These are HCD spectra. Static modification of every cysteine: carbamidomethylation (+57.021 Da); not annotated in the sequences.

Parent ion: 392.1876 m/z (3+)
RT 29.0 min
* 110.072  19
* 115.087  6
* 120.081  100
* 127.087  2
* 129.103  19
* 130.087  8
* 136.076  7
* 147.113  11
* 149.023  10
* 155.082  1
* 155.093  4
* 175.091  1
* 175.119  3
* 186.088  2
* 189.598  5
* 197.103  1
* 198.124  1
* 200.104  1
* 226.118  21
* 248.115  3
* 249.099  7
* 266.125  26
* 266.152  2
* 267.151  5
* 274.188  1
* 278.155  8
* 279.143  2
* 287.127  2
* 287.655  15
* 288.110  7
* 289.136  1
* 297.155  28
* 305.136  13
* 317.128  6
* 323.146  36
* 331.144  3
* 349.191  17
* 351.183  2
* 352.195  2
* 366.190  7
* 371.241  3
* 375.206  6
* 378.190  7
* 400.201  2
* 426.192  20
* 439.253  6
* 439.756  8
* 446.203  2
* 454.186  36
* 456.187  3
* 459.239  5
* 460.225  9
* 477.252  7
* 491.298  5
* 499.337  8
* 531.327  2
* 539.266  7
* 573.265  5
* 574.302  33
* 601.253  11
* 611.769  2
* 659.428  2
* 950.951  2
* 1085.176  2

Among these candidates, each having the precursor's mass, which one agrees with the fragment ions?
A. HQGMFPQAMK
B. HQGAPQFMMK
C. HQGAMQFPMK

Which one? A, HQGMFPQAMK. The b and y ion matches total 10 for A, 4 for B and 5 for C.

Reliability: 0.99
Identified fragments:
imm(H): 110.072
imm(F): 120.081
y1-H2O: 129.103
y1-NH3: 130.087
y1: 147.113
internal QG: 186.088
internal PQ-CO: 198.124
internal QA: 200.104
internal PQ: 226.118
b2-H2O: 248.115
b2-NH3: 249.099
b2: 266.125
y2: 278.155
y5-NH3(2+): 279.143
y5(2+): 287.655
internal PQA: 297.155
b3-H2O: 305.136
internal QGM: 317.128
b3: 323.146
internal QAM: 331.144
y3: 349.191
a4: 426.192
b4: 454.186
y4-H2O: 459.239
y4-NH3: 460.225
y4: 477.252
y5: 574.302
b5: 601.253